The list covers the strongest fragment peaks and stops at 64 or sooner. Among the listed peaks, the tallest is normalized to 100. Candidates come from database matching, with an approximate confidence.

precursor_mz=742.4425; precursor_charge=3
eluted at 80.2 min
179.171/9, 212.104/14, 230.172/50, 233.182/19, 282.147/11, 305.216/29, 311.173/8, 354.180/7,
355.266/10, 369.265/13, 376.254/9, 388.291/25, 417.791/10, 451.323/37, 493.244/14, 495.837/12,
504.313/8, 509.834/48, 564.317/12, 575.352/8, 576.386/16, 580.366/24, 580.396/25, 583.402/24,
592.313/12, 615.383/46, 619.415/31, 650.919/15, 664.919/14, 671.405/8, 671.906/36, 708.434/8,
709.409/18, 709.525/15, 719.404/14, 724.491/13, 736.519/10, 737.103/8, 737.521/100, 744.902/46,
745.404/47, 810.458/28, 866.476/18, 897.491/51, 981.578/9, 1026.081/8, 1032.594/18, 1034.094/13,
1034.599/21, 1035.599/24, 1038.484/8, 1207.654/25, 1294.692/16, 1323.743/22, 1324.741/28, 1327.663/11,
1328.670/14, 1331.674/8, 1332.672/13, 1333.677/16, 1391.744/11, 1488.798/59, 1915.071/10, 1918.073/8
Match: (tmtpro)-K(tmtpro)PPSPNVSTEEK(tmtpro) (99%)
Modifications: a TMTpro tag on the N-terminus, a TMTpro tag on K1 and a TMTpro tag on K12
Molecular formula: C80[13C]21H168N18[15N]6O30
Matched intensity: 53%
Bond coverage: 10 of 11
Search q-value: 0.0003
Protein match: Type II inositol 3,4-bisphosphate 4-phosphatase (Inpp4b, Q6P1Y8)
Location: 467-478
Taxon: Mus musculus
Precursor neutral mass: 2224.306 Da
Identified fragments: {"internal-PN": 212.104, "internal-PPS": 282.147, "tag ion": 305.216, "internal-PNV": 311.173, "b1++": 369.265, "b2++": 417.791, "y1+": 451.323, "internal-PPSPN": 493.244, "b4++": 509.834, "y2+": 580.366, "internal-PPSPNV": 592.313, "b6++": 615.383, "b7++": 664.919, "b8++": 708.434, "y3+": 709.409, "a1+": 709.525, "b1+": 737.521, "y11++": 744.902, "y11++ isotope": 745.404, "y4+": 810.458, "y5+": 897.491, "y8+": 1207.654, "y9+": 1294.692, "y10+": 1391.744, "y11+": 1488.798}
Probable co-eluting peptide: (tmtpro)-AQAGSFPAK(tmtpro), charge 2, m/z 742.94; its peaks: b2+ 504.313, b3+ 575.352, y3+ 619.415, b5+ 719.404, b6+ 866.476, y7+ 981.578

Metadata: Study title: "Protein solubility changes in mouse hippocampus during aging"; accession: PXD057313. This sample is of Mus musculus origin. The sample: run type: fraction series; material: hippocampus; fraction: 1. Protein digestion was performed with trypsin. The instrument in this experiment was Orbitrap Exploris 480; ions were fragmented by HCD.